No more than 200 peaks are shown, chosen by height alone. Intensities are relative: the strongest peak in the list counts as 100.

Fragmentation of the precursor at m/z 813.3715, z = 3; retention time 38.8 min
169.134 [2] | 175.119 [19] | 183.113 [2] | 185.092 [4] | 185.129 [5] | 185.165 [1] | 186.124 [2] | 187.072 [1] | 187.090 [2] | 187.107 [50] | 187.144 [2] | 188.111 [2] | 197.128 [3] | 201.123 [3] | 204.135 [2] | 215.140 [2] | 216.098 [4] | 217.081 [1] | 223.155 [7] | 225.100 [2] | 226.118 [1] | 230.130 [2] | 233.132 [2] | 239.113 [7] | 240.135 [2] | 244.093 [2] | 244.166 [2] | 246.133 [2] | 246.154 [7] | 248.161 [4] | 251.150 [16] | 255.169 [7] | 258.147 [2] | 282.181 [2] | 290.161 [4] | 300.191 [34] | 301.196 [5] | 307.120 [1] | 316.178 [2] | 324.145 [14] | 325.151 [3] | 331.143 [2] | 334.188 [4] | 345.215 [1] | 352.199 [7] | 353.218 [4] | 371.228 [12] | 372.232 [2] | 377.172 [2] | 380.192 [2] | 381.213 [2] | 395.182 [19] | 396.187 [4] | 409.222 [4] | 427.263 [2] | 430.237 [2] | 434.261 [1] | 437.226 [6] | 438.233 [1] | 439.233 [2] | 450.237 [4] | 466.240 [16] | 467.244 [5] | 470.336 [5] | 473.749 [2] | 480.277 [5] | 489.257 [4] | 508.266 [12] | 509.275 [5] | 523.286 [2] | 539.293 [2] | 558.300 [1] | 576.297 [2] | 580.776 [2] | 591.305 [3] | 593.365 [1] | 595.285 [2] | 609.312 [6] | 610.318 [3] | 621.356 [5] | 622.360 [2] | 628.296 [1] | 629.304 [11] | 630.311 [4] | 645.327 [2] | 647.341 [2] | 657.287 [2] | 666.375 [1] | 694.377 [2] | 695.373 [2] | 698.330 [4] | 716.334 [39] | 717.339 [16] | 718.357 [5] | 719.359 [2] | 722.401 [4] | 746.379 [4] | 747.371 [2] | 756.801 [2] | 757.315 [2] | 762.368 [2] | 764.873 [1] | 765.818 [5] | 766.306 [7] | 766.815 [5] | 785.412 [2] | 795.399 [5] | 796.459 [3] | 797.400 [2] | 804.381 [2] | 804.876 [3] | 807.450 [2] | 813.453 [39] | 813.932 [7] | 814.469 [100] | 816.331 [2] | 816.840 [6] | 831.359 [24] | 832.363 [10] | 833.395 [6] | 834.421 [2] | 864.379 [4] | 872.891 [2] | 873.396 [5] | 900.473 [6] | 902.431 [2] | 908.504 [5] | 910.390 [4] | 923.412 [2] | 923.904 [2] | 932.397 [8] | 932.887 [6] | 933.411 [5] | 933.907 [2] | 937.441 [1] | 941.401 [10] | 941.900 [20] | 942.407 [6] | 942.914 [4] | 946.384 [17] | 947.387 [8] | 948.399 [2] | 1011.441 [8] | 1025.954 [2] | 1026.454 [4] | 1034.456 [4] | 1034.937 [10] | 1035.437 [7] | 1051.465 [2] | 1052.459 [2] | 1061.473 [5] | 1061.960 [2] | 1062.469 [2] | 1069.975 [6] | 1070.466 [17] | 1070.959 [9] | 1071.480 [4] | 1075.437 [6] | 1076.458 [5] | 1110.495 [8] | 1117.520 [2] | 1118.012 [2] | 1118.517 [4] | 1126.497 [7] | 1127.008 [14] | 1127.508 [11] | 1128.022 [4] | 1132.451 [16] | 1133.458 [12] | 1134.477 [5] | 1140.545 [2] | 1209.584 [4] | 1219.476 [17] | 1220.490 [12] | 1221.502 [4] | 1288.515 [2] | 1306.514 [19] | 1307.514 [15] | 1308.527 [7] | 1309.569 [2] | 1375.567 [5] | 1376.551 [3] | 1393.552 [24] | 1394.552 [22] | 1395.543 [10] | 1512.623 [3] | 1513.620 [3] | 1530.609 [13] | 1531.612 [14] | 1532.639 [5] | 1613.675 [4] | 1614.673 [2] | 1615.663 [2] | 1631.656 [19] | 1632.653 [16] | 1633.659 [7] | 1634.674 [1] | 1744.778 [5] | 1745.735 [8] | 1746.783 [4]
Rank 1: SVIAWHLTHSSSGEDDSYGYAR
Reliability: 0.99
Other possibilities: none found
PTMs: none
Monoisotopic mass: 2437.0935 Da
Explained intensity: 59%
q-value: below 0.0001
Organism: Phaeodactylum tricornutum
Neutral mass: 2437.093 Da
What each peak is: 187.107 is b2, 716.334 is y6, 300.191 is b3, 1393.552 is y13, 831.359 is y7, 1394.552 is y13 isotope, 941.900 is y17 2+ isotope, 175.119 is y1, 1306.514 is y12, 1631.656 is y15, 395.182 is internal-AWH, 1219.476 is y11, 946.384 is y8, 466.240 is y4, 717.339 is y6 isotope, 1632.653 is y15 isotope, 251.150 is internal-HL, 1132.451 is y10, 1307.514 is y12 isotope, 1127.008 is y20 2+ isotope, 1531.612 is y14 isotope, 324.145 is internal-WH, 1530.609 is y14, 1133.458 is y10 isotope, 508.266 is internal-IAWH, 371.228 is b4, 1220.490 is y11 isotope, 1127.508 is y20 2+ 2nd isotope, 629.304 is y5, 941.401 is y17 2+, 1395.543 is y13 2nd isotope, 832.363 is y7 isotope, 932.397 is y17-H2O 2+, 947.387 is y8 isotope, 239.113 is internal-TH, 352.199 is internal-HLT, 1633.659 is y15 2nd isotope, 1126.497 is y20 2+, 246.154 is y2, 223.155 is internal-HL-CO, 1308.527 is y12 2nd isotope, 942.407 is y17 2+ 2nd isotope, 1075.437 is y9, 437.226 is internal-WHL, 932.887 is y17-NH3 2+, 301.196 is b3 isotope, 467.244 is y4 isotope, 185.129 is internal-IA, 765.818 is y14 2+, 908.504 is b8, 353.218 is b4-H2O, 396.187 is internal-AWH isotope, 489.257 is internal-HLTH, 409.222 is y3, 698.330 is y6-H2O, 630.311 is y5 isotope, 1221.502 is y11 2nd isotope, 334.188 is internal-HLT-H2O, 942.914 is y17 2+ 3rd isotope, 197.128 is internal-LT-H2O, 325.151 is internal-WH isotope, 804.876 is b15 2+ isotope, 372.232 is b4 isotope, 188.111 is b2 isotope, 756.801 is y14-H2O 2+, 816.331 is y15 2+, 215.140 is internal-LT, 523.286 is b9 2+, 804.381 is b15 2+, 1288.515 is y12-H2O, 225.100 is internal-HS, 282.181 is b3-H2O, 539.293 is b5-H2O, 807.450 is b7, 187.144 is internal-LT-CO, 438.233 is internal-WHL isotope, 1634.674 is y15 3rd isotope, 187.072 is internal-GE

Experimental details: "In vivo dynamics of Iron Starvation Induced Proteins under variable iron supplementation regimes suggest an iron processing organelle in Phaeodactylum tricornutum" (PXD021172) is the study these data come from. The sample derives from Phaeodactylum tricornutum. Experimental condition: material: cells. Enzyme: trypsin. Run on Q Exactive Plus.